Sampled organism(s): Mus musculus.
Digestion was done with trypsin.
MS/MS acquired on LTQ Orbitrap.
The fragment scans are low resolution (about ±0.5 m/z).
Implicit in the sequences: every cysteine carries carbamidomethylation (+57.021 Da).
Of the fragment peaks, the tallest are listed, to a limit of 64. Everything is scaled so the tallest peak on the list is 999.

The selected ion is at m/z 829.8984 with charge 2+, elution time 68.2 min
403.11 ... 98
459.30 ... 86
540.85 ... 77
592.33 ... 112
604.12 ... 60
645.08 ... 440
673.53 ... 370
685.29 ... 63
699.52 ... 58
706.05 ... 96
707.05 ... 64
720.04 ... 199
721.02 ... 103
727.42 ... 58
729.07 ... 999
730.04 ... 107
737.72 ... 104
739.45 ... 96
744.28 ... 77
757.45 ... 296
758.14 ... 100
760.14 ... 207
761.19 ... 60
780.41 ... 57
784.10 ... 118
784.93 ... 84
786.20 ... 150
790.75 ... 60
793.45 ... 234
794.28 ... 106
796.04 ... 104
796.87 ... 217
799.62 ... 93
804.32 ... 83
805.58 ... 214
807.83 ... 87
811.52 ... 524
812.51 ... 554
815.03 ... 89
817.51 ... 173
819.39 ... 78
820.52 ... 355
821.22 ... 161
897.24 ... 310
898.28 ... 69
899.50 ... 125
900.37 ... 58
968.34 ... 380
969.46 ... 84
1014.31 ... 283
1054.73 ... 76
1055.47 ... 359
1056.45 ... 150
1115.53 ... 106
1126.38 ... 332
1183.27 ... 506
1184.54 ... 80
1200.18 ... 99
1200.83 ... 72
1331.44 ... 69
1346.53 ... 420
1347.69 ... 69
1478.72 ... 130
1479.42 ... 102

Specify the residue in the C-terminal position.
R = arginine.

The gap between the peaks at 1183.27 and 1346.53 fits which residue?
Observed 163.26, residue mass 163.06, matched to tyrosine (Y).

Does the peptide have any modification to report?
Yes, report a heavy SILAC label on R14.

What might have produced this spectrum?
- AIQYGASAHDWMFR[+6.0201]: 99%

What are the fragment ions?
y3 459.30; y4 645.08; y5 760.14; y6 897.24; y7 968.34; y8 1055.47; y9 1126.38; y10 1183.27; y10^2 592.33; y11 1346.53; y11^2 673.53; y12^2 737.72; b6 604.12; b9 899.50; b10 1014.31; b11 1200.18; b12 1331.44; b13 1478.72; b8-H2O 744.28; parent-H2O^2 820.52; y5 13C 761.19; y6 13C 898.28; b9 13C 900.37; y7 13C 969.46; y8 13C 1056.45; y11 13C 1347.69

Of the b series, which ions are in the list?
b6, b9, b10, b11, b12 and b13.

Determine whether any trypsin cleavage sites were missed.
The peptide contains none.

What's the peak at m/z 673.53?
For m/z 673.53, the assignment is y11^2: the last 11 residues (YGASAHDWMFR), charge 2+.